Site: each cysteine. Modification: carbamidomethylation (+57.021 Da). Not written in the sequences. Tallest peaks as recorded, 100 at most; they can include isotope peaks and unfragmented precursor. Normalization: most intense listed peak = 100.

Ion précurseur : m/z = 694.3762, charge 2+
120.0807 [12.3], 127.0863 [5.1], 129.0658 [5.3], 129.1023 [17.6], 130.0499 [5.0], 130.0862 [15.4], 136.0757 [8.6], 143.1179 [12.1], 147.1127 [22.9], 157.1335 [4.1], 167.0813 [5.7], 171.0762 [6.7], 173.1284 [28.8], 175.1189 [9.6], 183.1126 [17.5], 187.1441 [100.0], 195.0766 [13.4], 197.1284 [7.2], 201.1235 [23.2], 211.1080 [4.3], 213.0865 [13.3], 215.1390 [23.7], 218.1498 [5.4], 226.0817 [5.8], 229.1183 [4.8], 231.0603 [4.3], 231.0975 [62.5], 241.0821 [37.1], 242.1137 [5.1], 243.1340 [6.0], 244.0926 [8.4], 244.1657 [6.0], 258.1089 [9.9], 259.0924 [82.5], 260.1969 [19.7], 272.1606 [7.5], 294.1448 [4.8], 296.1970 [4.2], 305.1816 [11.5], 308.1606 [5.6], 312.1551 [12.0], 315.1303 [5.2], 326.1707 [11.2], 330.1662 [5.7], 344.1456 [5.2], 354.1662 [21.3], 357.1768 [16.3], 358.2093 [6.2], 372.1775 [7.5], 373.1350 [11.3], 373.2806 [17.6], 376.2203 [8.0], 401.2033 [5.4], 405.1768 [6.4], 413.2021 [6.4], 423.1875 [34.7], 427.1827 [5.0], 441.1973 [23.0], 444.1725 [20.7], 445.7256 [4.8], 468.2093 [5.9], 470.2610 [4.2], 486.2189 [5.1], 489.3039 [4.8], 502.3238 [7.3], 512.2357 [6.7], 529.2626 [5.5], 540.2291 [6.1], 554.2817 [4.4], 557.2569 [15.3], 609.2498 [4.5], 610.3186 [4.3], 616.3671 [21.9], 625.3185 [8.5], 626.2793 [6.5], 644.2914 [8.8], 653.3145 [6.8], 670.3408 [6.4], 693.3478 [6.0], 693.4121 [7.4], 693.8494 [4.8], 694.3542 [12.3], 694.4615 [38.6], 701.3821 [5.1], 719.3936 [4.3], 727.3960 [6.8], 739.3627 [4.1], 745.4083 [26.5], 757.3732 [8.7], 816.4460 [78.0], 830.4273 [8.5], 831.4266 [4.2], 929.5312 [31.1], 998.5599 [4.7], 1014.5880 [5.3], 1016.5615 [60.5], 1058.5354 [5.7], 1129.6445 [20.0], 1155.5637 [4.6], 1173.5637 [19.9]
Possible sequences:
1) EELSLAENQ[+0.9840]LLK (leaning)
2) EELSLAEN[+0.9840]QLLK (doubtful)
The peaks do not settle the modification site.
Protein match: Mimecan (OGN, P20774)
Protein positions: 170-181
Taxon: Homo sapiens
Annotated peaks (best match):
y(1)+	147.1127
y(2)+	260.1969
y(3)+	373.2806
y(4)+	502.3238
y(5)+	616.3671
y(6)+	745.4083
y(7)+	816.4460
y(8)+	929.5312
y(9)+	1016.5615
y(10)+	1129.6445
b(2)+	259.0924
b(3)+	372.1775
y(1)-H2O+	129.1023
y(1)-NH3+	130.0862
y(6)-H2O+	727.3960
y(9)-H2O+	998.5599
b(2)-H2O+	241.0821
b(3)-H2O+	354.1662
b(4)-H2O+	441.1973
b(5)-H2O+	554.2817
b(6)-H2O+	625.3185
a(2)+	231.0975
int LS-CO	173.1284
int LS-H2O	183.1126
int LS	201.1235
int EL-CO	215.1390
int EN-H2O	226.0817
int EL	243.1340
int EN	244.0926
int SLA	272.1606
int ELS-H2O	312.1551
int AEN	315.1303
int ELS	330.1662
int NQ[+0.9840]L	357.1768
int ENQ[+0.9840]	373.1350
int SLAE	401.2033
int AENQ[+0.9840]	444.1725
int NQ[+0.9840]LL	470.2610
int ENQ[+0.9840]L	486.2189

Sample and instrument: The sample was sourced from Homo sapiens. Conditions of this sample: clinical group: histologically normal; time: adult; material: esophagus; extract: basic reversed-phase peptide fractionation; method: basic reversed-phase fractionation, LTQ Orbitrap Elite; fraction: 17. For these spectra the fragmentation method was HCD.